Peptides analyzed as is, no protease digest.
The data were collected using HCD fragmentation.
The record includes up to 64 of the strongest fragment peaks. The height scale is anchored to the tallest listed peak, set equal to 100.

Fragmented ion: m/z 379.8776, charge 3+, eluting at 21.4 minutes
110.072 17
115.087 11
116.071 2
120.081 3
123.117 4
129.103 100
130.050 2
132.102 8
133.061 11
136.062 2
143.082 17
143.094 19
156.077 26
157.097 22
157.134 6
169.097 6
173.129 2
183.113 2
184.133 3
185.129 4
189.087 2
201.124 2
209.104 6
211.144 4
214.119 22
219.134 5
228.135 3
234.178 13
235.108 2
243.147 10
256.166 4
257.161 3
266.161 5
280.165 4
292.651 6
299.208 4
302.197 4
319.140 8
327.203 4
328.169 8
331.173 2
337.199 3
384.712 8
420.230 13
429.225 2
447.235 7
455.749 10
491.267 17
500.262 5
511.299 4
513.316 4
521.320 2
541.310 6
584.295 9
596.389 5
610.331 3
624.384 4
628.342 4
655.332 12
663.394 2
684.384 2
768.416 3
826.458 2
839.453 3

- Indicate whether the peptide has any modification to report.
  Modifications to report: none.

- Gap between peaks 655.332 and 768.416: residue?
  It works out to 113.084, which fits leucine or isoleucine (L/I) (residue mass 113.084).

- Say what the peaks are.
  y1	156.077
y2	319.140
y3	447.235
y4	584.295
y4 2+	292.651
y5	655.332
y5 2+	328.169
y6	768.416
y6 2+	384.712
y7	839.453
y7 2+	420.230
y8 2+	455.749
y9 2+	491.267
b2	157.097
b3	228.135
y3-H2O	429.225
a2	129.103
internal AA-CO	115.087
internal AA	143.082
internal AL-CO	157.134
internal AL	185.129
internal AH	209.104
internal AAA	214.119
internal AAL	256.166
internal HK	266.161
internal AAAL	327.203
internal AHK	337.199
internal AHKY	500.262
immonium H	110.072

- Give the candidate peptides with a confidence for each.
  GVAAALAHKYH
Confidence in the match: almost certain, 99%

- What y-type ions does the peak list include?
  y1, y2, y3, y4, y5, y6, y7, y8 and y9.

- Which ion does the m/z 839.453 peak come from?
  At m/z 839.453: y7, corresponding to the last 7 residues (ALAHKYH), charge 1+.

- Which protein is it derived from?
  Beta-globin (Hbb-bs, A8DUK4), residues 137 to 147.

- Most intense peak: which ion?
  The peak at m/z 129.103 belongs to a2, i.e. the first 2 residues (GV), charge 1+, minus CO.